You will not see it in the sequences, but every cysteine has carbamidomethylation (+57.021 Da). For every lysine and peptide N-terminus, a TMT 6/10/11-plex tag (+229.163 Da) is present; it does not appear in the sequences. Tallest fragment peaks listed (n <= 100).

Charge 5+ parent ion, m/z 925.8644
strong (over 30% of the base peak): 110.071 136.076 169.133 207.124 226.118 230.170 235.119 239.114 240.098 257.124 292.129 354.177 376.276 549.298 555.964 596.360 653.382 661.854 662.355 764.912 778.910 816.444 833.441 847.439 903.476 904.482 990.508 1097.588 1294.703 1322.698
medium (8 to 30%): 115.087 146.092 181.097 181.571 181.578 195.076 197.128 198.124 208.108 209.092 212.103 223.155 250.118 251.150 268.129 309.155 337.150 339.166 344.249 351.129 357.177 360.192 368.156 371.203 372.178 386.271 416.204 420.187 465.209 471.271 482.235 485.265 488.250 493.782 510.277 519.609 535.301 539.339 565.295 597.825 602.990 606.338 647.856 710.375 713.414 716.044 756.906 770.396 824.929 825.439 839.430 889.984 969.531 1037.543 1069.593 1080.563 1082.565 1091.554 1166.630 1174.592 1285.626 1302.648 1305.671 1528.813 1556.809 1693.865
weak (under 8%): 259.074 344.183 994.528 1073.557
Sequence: RPTEQQQPQPHHIPTSAPVYQQPQQQQM(+15.99)TSSYGGYK
Reliability: 0.99
PTMs: oxidation on M28
Chemical formula: C196[13C]8H312N56[15N]2O63S
Monoisotopic mass: 4624.2923 Da
Explained intensity: 70%
Bond coverage: 18 of 35
Matched peaks: 376.28 is y1 | 539.34 is y2 | 596.36 is y3 | 653.38 is y4 | 816.44 is y5 | 903.48 is y6 | 990.51 is y7 | 1091.55 is y8 | 386.27 is b1 | 713.41 is b4 | 969.53 is b6 | 485.27 is b6^2 | 1097.59 is b7 | 549.30 is b7^2 | 597.83 is b8^2 | 1322.70 is b9 | 661.85 is b9^2 | 710.38 is b10^2 | 1556.81 is b11 | 778.91 is b11^2 | 519.61 is b11^3 | 1693.87 is b12 | 847.44 is b12^2 | 565.30 is b12^3 | 602.99 is b13^3 | 1174.59 is y9-64 | 1302.65 is y10-64 | 1080.56 is b7-17 | 1305.67 is b9-17 | 770.40 is b11-17^2 | 1037.54 is b16-18^2 | 1069.59 is a7 | 1294.70 is a9 | 1528.81 is a11 | 169.13 is int(PV-28) | 197.13 is int(PV) | 198.12 is int(QP-28) | 207.12 is int(PH-28) | 223.16 is int(HI-28) | 226.12 is int(QP) | 235.12 is int(PH) | 251.15 is int(HI) | 257.12 is int(QQ) | 292.13 is int(YQ) | 354.18 is int(QQP) | 357.18 is int(PTSA) | 360.19 is int(PVY) | 372.18 is int(PHH) | 420.19 is int(YQQ) | 482.24 is int(QQQP) | 488.25 is int(PVYQ) | 110.07 is immonium H | 136.08 is immonium Y | 230.17 is whole tag | 662.36 is b9^2 isotope

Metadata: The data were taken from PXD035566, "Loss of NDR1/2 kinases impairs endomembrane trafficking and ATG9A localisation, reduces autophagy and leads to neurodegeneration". The sample was obtained from Mus musculus. Digestion protease: trypsin. Mass spectrometer: Orbitrap Eclipse. Fragmentation method: HCD.